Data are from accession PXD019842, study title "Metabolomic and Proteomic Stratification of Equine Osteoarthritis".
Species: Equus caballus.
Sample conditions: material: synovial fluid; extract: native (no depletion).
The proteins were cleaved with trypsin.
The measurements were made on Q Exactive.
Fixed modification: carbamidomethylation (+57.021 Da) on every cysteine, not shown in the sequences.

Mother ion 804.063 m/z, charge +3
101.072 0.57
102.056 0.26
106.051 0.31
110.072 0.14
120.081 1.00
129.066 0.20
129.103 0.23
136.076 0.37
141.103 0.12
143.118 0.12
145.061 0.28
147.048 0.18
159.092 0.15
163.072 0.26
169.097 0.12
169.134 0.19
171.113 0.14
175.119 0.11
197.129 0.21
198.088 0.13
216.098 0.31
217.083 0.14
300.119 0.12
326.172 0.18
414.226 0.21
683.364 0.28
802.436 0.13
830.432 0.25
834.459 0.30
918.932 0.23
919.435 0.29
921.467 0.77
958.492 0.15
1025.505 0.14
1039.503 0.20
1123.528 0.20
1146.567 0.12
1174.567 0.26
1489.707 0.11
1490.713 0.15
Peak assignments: nothing assigned
Shortlist: no reliable match
Observed mass: 2409.167 Da